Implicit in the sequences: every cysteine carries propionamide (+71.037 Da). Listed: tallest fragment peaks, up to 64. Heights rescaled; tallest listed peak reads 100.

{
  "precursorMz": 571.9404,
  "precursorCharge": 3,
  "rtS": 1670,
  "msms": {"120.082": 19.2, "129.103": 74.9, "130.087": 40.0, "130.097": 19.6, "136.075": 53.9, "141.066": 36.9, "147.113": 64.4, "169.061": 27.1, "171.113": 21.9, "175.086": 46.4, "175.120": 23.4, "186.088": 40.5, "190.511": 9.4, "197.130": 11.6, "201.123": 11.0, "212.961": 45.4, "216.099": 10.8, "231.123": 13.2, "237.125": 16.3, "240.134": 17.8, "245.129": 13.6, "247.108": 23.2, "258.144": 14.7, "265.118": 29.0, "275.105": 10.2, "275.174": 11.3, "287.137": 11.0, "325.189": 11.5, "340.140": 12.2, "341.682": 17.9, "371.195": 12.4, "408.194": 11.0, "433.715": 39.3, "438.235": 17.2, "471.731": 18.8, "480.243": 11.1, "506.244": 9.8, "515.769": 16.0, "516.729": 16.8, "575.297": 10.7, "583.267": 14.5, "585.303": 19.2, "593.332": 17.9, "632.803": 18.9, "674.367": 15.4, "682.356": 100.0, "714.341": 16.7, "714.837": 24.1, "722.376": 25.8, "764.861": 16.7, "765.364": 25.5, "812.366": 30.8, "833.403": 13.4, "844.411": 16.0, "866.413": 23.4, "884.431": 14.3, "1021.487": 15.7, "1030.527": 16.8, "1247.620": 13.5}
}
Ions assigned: 147.113: y_1 +K, 275.174: y_2 +Q, 438.235: y_3 +Y, 585.303: y_4 +F, 682.356: y_5 +P, 341.682: y_5^2, 884.431: y_6 +W[Oxidation], 1021.487: y_7 +H, 575.297: y_8^2 +K, 714.341: y_10^2 +YD, 764.861: y_11^2 +T, 186.088: b_2 +AN, 287.137: b_3 +T, 516.729: b_8^2, 129.103: y_1-H2O, 130.087: y_1-NH3, 258.144: y_2-NH3, 169.061: b_2-NH3, 812.366: b_7-H2O, 216.099: internal NT, 237.125: internal TY-CO, 245.129: internal PF, 247.108: internal TY-H2O, 265.118: internal TY, 340.140: internal HW[Oxidation], 408.194: internal PFY, 120.082: F immonium, 136.075: Y immonium, 714.837: y_10^2 isotope, 765.364: y_11^2 isotope
Proposed peptide: ANTYDKHW[Oxidation]PFYQK [high, 90%]
Modifications: oxidation on W8
Calculated mass: 1712.7947 Da
Precursor error: +2.7 ppm
Bond coverage: 10 of 12
Observed mass: 1712.799 Da
Stretches of unproven order: A1-N2, Y4-D5

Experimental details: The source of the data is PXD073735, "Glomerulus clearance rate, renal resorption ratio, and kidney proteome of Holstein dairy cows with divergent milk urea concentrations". Sample: Bos taurus. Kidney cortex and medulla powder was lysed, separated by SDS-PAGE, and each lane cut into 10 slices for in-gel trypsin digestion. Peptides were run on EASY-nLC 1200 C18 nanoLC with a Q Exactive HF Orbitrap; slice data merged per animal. Sample conditions: strain: German Holstein; material: kidney cortex and medulla; medium: total mixed ration, 15% crude protein. Digestion was done with trypsin. The data come from Q Exactive HF.